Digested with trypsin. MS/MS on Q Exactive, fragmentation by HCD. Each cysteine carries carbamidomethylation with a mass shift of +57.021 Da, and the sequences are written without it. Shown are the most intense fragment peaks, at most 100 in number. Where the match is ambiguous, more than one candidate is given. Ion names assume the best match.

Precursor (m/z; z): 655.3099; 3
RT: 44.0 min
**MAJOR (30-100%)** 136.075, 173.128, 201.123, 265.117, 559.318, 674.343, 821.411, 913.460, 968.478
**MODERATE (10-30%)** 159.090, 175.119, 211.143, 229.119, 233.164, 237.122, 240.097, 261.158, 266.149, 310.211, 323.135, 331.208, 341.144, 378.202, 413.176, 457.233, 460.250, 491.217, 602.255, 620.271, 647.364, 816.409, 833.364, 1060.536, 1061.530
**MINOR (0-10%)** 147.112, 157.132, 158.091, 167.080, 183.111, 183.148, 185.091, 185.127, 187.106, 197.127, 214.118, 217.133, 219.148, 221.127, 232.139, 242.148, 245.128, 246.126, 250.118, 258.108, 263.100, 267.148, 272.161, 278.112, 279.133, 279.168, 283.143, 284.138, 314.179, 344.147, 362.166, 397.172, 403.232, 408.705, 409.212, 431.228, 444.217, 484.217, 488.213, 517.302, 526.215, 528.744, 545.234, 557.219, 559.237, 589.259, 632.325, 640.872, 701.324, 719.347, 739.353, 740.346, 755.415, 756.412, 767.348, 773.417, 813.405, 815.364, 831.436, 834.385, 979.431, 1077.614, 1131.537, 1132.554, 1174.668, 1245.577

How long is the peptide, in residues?
It has 17 residues.

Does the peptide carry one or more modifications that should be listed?
Modifications to report: none.

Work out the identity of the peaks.
y1 175.119; y2 232.139; y3 331.208; y4 460.250; y5 559.318; y6 674.343; y7 821.411; y8 968.478; y9 1131.537; y10 1245.577; b2 258.108; b6 620.271; b8 833.364; y1-NH3 158.091; y3-NH3 314.179; b2-H2O 240.097; b3-H2O 341.144; b4-H2O 488.213; b5-H2O 545.234; b6-H2O 602.255; b7-H2O 701.324; b8-H2O 815.364; int VE-CO 201.123; int VN 214.118; int VE 229.119; int NY-CO 250.118; int FD 263.100; int NY 278.112; int DVE 344.147; imm. Y 136.075

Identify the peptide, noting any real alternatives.
EQTFGGVNYFFDVEVGR
Assignment confidence: very strong

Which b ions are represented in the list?
b2, b6 and b8.

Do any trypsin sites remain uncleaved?
No missed sites.

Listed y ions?
y1, y2, y3, y4, y5, y6, y7, y8, y9 and y10.